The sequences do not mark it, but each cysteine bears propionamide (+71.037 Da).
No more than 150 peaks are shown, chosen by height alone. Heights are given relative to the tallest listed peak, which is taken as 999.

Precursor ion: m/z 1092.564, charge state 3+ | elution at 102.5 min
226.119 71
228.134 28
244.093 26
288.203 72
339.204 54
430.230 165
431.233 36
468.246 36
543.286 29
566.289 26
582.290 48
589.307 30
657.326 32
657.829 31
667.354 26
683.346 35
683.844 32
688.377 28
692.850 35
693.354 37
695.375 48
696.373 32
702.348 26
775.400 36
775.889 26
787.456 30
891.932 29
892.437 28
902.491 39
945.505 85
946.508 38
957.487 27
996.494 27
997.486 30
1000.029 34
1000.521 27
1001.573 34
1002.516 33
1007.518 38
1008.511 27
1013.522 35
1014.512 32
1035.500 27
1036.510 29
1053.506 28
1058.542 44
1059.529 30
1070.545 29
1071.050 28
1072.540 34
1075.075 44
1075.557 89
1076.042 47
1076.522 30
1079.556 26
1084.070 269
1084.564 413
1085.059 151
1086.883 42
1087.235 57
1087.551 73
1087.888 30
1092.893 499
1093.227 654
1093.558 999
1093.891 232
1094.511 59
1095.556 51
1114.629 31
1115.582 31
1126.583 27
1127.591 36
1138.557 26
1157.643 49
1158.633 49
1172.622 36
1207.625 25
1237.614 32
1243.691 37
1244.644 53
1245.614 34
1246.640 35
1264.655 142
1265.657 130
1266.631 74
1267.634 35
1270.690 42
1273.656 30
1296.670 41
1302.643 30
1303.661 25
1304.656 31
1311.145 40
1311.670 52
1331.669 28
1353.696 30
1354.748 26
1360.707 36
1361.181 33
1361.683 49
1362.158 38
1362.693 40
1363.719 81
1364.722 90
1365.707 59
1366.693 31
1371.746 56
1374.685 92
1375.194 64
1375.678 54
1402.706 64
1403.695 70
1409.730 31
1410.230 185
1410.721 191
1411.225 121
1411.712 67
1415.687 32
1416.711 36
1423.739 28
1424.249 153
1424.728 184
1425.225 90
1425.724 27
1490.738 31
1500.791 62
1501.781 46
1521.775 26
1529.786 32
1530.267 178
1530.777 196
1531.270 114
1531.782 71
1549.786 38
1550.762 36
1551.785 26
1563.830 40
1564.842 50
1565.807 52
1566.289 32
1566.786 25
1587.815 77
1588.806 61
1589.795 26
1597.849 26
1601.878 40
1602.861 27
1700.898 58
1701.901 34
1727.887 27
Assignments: none
Likeliest peptide: no peptide assigned
Neutral mass: 3274.670 Da

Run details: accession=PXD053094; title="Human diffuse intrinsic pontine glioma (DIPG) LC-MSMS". Source organism: Homo sapiens. Sample details: material: anti-Flag immunoprecipitate from whole-cell lysate; extract: Flag affinity pull-down, SDS-PAGE gel bands. Enzyme used for proteolysis: trypsin. Note that the data were acquired on Q Exactive HF with HCD fragmentation.